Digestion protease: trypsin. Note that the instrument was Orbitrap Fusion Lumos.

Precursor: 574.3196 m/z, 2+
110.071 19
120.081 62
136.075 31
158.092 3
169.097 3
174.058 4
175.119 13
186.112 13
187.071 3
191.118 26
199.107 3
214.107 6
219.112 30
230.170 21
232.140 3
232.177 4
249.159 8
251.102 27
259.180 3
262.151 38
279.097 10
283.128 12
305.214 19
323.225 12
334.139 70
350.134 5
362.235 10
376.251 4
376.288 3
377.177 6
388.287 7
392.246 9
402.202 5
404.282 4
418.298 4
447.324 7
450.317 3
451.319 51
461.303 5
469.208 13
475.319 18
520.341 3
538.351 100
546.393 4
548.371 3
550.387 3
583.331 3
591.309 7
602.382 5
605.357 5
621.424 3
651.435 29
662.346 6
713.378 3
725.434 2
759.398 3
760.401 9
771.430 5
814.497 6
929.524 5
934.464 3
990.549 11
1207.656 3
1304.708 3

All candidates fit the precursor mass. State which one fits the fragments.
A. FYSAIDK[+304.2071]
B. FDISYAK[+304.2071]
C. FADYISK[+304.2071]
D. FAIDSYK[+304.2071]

Candidate C. b and y ions with a match: 2 for A, 1 for B, 7 for C and 3 for D.

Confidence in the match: confident
Annotation: 120.081 (imm. F), 136.075 (imm. Y), 187.071 (internal AD), 191.118 (a2), 219.112 (b2), 251.102 (internal DY-CO), 279.097 (internal DY), 305.214 (whole tag), 334.139 (b3), 350.134 (internal ADY), 451.319 (y1), 520.341 (y2-H2O), 538.351 (y2), 651.435 (y3), 814.497 (y4), 929.524 (y5)